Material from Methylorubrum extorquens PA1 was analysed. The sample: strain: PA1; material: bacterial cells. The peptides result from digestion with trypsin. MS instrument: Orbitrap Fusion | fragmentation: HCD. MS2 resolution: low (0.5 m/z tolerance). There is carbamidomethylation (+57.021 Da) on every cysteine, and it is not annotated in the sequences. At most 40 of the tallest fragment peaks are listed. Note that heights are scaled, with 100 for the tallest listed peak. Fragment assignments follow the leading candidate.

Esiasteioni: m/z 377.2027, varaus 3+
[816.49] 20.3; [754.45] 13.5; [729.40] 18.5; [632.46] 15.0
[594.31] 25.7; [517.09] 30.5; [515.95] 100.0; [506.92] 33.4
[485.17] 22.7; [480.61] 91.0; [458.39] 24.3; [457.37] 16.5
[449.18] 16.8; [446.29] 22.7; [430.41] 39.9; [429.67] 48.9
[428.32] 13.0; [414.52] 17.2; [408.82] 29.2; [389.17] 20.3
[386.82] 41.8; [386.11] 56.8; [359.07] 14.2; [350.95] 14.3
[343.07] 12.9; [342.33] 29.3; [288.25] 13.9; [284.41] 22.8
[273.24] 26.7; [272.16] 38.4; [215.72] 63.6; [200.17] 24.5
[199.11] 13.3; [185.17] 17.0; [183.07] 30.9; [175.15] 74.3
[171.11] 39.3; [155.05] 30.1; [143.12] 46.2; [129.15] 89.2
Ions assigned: [(175.15, "y1 +R"), (430.41, "y3 +VR"), (215.72, "y3(2+)"), (386.11, "y6(2+) +PED"), (429.67, "y7(2+) +S"), (480.61, "y8(2+) +T"), (515.95, "y9(2+) +A"), (171.11, "b2 +VA"), (272.16, "b3 +T"), (359.07, "b4 +S"), (350.95, "b7(2+) +PED"), (754.45, "y6-17"), (284.41, "b6-18(2+)"), (143.12, "a2")]
Hits:
  VATSPEDVRR: 0.99
Formula: C46H80N16O17
Mass error: -2.2 ppm
Matched intensity: 50%
Bond coverage: 6 of 9
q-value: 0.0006
Protein: Uncharacterized protein (KEC54_21510, A0AAX3WC83)
Position in protein: 131-140